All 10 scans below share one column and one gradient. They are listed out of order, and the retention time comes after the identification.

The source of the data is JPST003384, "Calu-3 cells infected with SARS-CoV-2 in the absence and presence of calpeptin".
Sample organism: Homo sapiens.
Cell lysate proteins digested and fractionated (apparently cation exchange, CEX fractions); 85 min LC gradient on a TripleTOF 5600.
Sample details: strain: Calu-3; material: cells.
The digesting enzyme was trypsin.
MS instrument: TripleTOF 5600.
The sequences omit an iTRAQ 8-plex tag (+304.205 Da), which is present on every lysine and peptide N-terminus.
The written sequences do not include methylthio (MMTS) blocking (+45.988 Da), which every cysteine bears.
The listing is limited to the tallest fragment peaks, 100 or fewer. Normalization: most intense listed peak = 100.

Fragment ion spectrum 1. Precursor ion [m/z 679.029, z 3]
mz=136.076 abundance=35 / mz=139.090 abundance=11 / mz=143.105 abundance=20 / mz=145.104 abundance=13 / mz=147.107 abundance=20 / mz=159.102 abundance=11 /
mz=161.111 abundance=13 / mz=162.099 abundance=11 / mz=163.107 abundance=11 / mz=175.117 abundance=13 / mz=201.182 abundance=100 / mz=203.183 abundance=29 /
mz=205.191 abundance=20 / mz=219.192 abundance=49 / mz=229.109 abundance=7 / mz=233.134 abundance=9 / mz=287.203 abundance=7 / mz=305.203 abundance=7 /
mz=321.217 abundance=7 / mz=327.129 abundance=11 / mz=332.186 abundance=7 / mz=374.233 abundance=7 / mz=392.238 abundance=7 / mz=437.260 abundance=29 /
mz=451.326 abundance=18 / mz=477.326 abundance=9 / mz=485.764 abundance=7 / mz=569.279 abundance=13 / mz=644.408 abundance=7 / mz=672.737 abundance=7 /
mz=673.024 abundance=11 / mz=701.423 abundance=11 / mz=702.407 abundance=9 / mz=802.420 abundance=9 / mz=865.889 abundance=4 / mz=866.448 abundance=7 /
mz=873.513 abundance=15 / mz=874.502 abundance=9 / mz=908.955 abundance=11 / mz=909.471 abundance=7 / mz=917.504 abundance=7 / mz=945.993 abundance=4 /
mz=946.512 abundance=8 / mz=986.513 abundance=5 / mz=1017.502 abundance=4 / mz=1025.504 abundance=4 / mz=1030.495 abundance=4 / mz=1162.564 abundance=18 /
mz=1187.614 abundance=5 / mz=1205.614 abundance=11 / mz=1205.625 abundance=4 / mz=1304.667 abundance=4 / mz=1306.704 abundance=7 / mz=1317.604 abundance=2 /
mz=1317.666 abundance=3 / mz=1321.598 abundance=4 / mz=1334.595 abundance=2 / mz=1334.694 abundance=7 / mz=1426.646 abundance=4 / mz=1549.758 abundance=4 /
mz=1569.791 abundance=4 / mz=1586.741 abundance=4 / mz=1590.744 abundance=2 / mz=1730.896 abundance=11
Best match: SIRPDNMSEYSK, confident
Peak identities:
| m/z | ion |
|---|---|
| 136.08 | imm Y |
| 327.13 | int PDN |
| 392.24 | b1 |
| 437.26 | b5²⁺ |
| 451.33 | y1 |
| 477.33 | a2 |
| 485.76 | b6-NH3²⁺ |
| 644.41 | b3-NH3 |
| 673.02 | p-H2O³⁺ |
| 701.42 | y3 |
| 873.51 | b5 |
| 917.50 | y5 |
| 1162.56 | y7 |
| 1187.61 | b8-H2O |
| 1205.63 | b8 |
| 1317.67 | b9-NH3 |
| 1334.69 | b9 |
RT: 31.8 min

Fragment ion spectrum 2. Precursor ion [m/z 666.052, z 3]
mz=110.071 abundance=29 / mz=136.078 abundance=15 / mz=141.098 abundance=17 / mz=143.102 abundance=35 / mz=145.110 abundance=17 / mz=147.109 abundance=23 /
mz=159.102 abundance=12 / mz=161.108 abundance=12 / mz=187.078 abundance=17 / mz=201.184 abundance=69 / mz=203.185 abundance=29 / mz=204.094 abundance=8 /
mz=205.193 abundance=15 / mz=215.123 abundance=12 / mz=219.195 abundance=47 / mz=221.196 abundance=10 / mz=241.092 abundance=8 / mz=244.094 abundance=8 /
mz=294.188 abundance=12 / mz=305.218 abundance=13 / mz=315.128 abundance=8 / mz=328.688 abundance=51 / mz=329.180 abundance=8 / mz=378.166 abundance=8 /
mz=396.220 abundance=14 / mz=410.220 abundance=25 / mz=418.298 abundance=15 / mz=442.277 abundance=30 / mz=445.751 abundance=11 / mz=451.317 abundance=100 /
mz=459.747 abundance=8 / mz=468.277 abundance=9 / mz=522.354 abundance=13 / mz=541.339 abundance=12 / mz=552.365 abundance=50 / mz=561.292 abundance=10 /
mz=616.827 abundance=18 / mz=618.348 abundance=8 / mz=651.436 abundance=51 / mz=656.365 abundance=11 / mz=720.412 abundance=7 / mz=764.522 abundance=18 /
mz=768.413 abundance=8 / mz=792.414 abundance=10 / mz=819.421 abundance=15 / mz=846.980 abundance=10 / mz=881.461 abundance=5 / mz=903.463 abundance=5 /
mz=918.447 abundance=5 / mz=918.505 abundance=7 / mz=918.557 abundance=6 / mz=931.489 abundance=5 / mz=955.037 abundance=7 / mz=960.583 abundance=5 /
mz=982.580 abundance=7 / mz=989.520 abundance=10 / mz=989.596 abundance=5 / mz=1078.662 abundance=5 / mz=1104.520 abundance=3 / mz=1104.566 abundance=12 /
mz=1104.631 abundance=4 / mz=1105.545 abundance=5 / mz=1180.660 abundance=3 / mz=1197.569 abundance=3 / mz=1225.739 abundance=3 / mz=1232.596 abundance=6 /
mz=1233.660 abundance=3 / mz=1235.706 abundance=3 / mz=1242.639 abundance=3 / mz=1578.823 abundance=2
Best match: HVDYVADQIVTK, confident
Peak identities:
| m/z | ion |
|---|---|
| 110.07 | imm H |
| 136.08 | imm Y |
| 244.09 | int DQ |
| 315.13 | int ADQ |
| 328.69 | b3²⁺ |
| 378.17 | int VDY |
| 410.22 | b4²⁺ |
| 442.28 | b1 |
| 451.32 | y1 |
| 459.75 | b5²⁺ |
| 541.34 | b2 |
| 552.37 | y2 |
| 651.44 | y3 |
| 656.37 | b3 |
| 764.52 | y4 |
| 819.42 | b4 |
| 918.51 | b5 |
| 989.52 | b6 |
| 989.60 | y6-H2O |
| 1078.66 | y7 |
| 1104.57 | b7 |
RT: 37.1 min

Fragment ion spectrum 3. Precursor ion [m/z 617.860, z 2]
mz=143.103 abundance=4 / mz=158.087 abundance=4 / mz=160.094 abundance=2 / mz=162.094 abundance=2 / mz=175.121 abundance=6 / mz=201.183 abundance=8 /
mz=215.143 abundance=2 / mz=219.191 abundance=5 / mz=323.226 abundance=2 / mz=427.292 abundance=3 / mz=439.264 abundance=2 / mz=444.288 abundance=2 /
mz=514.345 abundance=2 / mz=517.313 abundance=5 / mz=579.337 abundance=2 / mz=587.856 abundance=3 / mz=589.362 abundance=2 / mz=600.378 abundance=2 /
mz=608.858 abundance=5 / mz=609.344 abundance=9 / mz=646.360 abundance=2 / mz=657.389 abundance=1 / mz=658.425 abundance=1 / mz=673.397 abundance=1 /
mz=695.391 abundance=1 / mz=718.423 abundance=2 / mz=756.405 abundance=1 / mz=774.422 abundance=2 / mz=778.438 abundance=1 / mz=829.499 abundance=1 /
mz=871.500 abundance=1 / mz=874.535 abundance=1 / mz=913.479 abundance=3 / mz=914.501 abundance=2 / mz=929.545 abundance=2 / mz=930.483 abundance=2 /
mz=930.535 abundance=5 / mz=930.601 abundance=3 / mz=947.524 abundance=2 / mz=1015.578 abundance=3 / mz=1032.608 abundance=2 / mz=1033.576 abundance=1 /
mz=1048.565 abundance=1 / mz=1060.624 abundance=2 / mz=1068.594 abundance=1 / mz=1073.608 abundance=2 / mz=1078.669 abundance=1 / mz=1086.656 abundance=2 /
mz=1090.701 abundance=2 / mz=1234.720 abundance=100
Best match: RQEQTLR, confident
Peak identities:
| m/z | ion |
|---|---|
| 175.12 | y1 |
| 517.31 | y4 |
| 608.86 | p-H2O²⁺ |
| 609.34 | p-NH3²⁺ |
| 646.36 | y5 |
| 718.42 | b3 |
| 756.41 | y6-H2O |
| 774.42 | y6 |
| 930.48 | b5-NH3 |
| 947.52 | b5 |
| 1060.62 | b6 |
RT: 18.1 min

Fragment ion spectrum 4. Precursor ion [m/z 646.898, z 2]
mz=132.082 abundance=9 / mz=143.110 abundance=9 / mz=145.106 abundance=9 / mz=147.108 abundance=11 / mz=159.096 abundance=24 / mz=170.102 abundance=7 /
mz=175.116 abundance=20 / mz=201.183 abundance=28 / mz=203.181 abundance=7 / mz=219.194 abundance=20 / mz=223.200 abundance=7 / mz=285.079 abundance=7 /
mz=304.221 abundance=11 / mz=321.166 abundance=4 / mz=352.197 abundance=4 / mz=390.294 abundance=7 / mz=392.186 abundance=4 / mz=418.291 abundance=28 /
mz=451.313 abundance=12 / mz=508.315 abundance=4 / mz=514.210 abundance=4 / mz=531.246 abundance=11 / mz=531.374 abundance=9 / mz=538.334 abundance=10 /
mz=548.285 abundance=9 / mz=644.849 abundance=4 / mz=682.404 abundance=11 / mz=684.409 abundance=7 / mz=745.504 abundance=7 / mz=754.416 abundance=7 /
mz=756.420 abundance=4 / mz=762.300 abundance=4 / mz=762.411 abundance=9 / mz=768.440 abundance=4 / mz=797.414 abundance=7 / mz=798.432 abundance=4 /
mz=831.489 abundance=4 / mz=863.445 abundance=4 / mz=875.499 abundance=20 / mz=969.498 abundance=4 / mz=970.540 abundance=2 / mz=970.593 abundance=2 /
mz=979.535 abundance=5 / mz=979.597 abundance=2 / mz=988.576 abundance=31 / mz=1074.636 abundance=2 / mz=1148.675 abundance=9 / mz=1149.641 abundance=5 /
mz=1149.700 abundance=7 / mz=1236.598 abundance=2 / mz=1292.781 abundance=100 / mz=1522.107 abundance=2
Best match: LILTPFER, probable
Peak identities:
| m/z | ion |
|---|---|
| 175.12 | y1 |
| 390.29 | a1 |
| 418.29 | b1 |
| 531.25 | y4-NH3 |
| 531.37 | b2 |
| 548.29 | y4 |
| 745.50 | b4 |
| 762.41 | y6 |
| 875.50 | y7 |
| 1292.78 | p |
RT: 49.9 min

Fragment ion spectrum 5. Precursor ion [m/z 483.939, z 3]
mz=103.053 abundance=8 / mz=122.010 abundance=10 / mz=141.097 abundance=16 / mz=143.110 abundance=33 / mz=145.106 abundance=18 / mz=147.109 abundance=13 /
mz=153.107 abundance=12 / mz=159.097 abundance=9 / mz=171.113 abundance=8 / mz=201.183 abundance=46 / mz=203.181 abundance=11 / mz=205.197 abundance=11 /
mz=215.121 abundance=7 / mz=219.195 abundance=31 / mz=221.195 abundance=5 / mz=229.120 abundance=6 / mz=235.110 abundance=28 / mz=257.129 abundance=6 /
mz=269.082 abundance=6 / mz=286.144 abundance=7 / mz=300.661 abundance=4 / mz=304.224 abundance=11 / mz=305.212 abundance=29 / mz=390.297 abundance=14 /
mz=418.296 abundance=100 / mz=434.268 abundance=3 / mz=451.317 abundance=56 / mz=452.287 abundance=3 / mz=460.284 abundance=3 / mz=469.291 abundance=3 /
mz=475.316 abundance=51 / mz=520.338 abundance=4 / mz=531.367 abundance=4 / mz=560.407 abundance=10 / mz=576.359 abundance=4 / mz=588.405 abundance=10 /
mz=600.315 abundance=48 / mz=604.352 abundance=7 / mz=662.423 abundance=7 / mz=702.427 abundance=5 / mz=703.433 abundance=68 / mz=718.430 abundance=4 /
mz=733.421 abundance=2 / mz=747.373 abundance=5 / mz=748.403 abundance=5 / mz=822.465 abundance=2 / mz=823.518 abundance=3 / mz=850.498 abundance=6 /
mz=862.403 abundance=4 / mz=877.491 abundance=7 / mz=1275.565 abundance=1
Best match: IGLDFCK, confident
Peak identities:
| m/z | ion |
|---|---|
| 171.11 | int GL |
| 229.12 | int LD |
| 300.66 | y2²⁺ |
| 305.21 | cleaved tag |
| 390.30 | a1 |
| 418.30 | b1 |
| 451.32 | y1 |
| 475.32 | b2 |
| 560.41 | a3 |
| 588.41 | b3 |
| 600.32 | y2 |
| 703.43 | b4 |
| 747.37 | y3 |
| 850.50 | b5 |
| 862.40 | y4 |
RT: 49.9 min

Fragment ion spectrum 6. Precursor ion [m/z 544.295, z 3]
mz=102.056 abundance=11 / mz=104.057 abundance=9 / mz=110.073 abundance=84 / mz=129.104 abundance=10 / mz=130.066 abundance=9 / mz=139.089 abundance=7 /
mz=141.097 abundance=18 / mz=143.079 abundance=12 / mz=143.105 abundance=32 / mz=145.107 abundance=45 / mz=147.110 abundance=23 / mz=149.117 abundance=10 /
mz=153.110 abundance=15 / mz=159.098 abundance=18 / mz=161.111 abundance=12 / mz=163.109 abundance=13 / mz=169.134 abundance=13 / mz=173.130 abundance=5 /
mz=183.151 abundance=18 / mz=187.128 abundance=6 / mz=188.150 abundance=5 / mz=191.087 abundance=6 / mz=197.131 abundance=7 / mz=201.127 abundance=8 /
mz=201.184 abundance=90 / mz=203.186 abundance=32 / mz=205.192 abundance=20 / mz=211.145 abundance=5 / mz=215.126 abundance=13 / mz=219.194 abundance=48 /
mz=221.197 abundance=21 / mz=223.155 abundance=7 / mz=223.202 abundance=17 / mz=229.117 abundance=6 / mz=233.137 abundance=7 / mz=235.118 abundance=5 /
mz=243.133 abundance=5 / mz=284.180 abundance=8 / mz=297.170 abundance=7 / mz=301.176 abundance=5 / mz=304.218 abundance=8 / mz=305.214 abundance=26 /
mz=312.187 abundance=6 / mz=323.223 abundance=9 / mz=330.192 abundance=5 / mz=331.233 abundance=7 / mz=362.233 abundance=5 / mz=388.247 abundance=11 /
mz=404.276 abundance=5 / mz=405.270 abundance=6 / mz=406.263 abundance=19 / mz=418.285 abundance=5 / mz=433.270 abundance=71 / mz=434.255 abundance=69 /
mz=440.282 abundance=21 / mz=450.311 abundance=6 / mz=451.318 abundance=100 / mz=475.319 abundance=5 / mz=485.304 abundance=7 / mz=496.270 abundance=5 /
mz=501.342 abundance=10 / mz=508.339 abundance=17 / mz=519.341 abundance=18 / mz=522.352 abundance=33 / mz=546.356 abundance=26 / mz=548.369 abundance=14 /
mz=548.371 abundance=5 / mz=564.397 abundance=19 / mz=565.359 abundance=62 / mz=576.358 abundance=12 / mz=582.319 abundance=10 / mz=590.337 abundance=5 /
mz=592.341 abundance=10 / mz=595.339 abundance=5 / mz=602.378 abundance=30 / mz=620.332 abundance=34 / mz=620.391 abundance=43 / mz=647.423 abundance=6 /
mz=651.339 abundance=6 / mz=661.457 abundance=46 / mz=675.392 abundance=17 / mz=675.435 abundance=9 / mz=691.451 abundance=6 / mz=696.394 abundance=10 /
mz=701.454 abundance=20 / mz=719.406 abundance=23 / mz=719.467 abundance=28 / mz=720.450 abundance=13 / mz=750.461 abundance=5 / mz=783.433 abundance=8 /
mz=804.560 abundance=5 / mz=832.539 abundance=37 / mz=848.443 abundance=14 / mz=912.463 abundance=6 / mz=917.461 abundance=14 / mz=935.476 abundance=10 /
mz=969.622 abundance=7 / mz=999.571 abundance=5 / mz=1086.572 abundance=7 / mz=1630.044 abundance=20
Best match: EWVESMGGK, confident
Peak identities:
| m/z | ion |
|---|---|
| 102.06 | imm E |
| 305.21 | cleaved tag |
| 406.26 | a1 |
| 434.26 | b1 |
| 451.32 | y1 |
| 508.34 | y2 |
| 565.36 | y3 |
| 592.34 | a2 |
| 620.33 | b2 |
| 696.39 | y4 |
| 719.41 | b3 |
| 783.43 | y5 |
| 848.44 | b4 |
| 912.46 | y6 |
| 917.46 | b5-H2O |
| 935.48 | b5 |
RT: 39.1 min

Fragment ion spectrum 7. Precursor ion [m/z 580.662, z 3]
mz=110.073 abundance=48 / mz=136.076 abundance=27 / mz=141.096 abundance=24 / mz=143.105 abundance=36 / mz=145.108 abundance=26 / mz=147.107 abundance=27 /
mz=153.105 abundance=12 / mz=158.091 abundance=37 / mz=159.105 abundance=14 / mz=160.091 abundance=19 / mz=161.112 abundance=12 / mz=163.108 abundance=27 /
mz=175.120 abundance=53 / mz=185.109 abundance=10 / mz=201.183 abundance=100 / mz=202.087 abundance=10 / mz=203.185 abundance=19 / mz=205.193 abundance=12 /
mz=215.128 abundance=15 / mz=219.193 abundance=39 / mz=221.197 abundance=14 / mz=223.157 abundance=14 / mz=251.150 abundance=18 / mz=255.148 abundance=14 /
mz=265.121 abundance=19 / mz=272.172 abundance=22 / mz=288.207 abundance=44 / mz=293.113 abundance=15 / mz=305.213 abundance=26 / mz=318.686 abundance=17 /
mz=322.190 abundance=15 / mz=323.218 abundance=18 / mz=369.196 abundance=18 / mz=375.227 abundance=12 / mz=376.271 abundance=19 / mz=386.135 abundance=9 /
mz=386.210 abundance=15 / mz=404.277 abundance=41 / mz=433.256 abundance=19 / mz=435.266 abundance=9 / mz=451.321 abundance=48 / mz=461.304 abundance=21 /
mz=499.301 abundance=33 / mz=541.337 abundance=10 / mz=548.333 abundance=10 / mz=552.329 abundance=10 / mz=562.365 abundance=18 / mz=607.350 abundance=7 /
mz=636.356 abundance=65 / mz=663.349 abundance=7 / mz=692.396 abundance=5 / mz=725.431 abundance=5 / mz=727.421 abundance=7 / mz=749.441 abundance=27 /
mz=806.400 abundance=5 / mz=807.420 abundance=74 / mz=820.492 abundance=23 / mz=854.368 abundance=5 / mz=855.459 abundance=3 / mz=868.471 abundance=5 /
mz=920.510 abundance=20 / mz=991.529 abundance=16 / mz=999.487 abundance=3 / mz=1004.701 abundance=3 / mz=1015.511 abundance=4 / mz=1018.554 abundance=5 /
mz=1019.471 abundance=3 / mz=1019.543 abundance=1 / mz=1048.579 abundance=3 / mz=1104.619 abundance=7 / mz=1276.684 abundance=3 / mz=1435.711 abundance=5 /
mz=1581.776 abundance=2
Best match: VGSSGDIALHINPR, confident
Peak identities:
| m/z | ion |
|---|---|
| 110.07 | imm H |
| 158.09 | y1-NH3 |
| 175.12 | y1 |
| 223.16 | int LH-CO |
| 251.15 | int LH |
| 255.15 | y2-NH3 |
| 272.17 | y2 |
| 305.21 | cleaved tag |
| 318.69 | y5²⁺ |
| 322.19 | int ALH |
| 375.23 | y6²⁺ |
| 386.21 | y3 |
| 404.28 | b1 |
| 461.30 | b2 |
| 499.30 | y4 |
| 548.33 | b3 |
| 636.36 | y5 |
| 692.40 | b5 |
| 749.44 | y6 |
| 807.42 | b6 |
| 820.49 | y7 |
| 920.51 | b7 |
| 991.53 | b8 |
| 1048.58 | y9 |
| 1104.62 | b9 |
RT: 36.6 min

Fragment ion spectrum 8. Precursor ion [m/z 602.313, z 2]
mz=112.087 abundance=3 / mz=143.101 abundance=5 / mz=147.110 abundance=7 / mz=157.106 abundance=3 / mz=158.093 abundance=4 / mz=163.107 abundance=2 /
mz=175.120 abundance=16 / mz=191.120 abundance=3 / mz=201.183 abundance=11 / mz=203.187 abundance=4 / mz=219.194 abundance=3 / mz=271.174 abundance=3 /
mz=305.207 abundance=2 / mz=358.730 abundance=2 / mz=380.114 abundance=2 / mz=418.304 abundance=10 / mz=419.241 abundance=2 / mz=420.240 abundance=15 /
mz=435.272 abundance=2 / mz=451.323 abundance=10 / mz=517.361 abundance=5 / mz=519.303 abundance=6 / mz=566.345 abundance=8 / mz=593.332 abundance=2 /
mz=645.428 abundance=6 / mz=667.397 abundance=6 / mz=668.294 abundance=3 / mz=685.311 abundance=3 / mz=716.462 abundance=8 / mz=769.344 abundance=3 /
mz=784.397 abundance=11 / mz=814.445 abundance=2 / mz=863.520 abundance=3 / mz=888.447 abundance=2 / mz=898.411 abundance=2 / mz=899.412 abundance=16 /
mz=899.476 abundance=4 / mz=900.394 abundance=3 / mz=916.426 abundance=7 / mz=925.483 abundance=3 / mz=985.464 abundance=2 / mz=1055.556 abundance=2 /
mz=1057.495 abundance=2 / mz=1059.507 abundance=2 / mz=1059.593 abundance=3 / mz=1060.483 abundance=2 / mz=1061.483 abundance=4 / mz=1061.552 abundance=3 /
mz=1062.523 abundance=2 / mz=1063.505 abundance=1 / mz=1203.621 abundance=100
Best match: DVCTFLR, confident
Peak identities:
| m/z | ion |
|---|---|
| 112.09 | imm R-NH3 |
| 158.09 | y1-NH3 |
| 175.12 | y1 |
| 271.17 | y2-NH3 |
| 420.24 | b1 |
| 435.27 | y3 |
| 519.30 | b2 |
| 668.29 | b3 |
| 685.31 | y5 |
| 769.34 | b4 |
| 784.40 | y6 |
| 898.41 | b5-H2O |
| 916.43 | b5 |
| 1203.62 | p |
RT: 49.6 min

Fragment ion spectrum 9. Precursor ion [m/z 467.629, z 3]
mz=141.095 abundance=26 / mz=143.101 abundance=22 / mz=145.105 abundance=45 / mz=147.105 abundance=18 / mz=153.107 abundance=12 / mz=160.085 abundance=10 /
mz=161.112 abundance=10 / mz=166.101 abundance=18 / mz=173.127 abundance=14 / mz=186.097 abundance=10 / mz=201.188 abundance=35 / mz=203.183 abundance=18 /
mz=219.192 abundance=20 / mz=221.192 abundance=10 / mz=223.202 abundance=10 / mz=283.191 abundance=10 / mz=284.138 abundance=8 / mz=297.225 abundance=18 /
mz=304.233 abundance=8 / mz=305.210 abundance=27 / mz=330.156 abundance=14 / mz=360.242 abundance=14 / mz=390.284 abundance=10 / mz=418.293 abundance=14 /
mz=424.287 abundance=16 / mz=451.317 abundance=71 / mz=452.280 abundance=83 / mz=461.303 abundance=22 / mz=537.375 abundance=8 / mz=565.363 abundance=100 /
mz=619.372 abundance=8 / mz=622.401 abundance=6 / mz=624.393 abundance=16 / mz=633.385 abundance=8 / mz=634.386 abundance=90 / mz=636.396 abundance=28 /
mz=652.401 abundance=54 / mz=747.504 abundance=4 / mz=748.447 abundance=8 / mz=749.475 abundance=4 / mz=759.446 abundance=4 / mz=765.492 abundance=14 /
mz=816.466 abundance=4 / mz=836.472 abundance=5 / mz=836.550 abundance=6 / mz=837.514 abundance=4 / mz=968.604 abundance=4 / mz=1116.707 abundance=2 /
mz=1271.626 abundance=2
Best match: FLSLANK, probable
Peak identities:
| m/z | ion |
|---|---|
| 305.21 | cleaved tag |
| 424.29 | a1 |
| 451.32 | y1 |
| 452.28 | b1 |
| 537.38 | a2 |
| 565.36 | b2 |
| 619.37 | y3-NH3 |
| 624.39 | a3 |
| 634.39 | b3-H2O |
| 636.40 | y3 |
| 652.40 | b3 |
| 749.48 | y4 |
RT: 45.2 min

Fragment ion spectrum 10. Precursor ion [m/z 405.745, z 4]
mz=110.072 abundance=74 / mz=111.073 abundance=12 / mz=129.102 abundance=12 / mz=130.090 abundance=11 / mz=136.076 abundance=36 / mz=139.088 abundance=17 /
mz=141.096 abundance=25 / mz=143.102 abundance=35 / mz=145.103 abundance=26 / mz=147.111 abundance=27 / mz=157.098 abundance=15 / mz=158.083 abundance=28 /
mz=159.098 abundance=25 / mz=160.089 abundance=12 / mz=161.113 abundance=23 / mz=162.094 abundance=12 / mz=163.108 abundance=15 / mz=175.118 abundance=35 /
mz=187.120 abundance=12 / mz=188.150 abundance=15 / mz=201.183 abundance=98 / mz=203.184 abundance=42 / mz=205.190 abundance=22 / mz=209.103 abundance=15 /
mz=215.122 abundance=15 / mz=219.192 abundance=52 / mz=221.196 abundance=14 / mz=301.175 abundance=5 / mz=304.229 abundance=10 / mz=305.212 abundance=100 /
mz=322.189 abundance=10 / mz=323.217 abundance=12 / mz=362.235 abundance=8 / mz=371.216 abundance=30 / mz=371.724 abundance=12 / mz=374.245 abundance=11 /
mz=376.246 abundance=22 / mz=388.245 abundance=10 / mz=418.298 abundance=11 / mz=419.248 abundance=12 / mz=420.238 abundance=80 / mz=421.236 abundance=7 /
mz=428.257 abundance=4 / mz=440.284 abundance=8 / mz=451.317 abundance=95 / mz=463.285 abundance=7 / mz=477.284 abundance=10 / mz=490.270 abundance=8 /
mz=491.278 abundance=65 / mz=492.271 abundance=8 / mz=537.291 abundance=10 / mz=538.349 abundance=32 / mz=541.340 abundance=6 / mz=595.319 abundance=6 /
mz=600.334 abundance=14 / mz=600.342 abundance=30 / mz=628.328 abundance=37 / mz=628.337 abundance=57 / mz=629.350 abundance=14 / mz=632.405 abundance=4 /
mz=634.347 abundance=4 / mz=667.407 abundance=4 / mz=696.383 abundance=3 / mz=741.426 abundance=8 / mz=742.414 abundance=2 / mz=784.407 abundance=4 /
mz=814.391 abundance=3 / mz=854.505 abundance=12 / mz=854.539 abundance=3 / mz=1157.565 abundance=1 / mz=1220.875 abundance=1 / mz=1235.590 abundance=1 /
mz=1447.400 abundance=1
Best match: DAHLLVESK, confident
Peak identities:
| m/z | ion |
|---|---|
| 110.07 | imm H |
| 305.21 | cleaved tag |
| 322.19 | int AHL |
| 371.22 | b4²⁺ |
| 420.24 | b1 |
| 440.28 | y5²⁺ |
| 451.32 | y1 |
| 463.29 | a2 |
| 477.28 | b6²⁺ |
| 491.28 | b2 |
| 538.35 | y2 |
| 600.34 | a3 |
| 628.34 | b3 |
| 741.43 | b4 |
| 854.51 | b5 |
RT: 33.1 min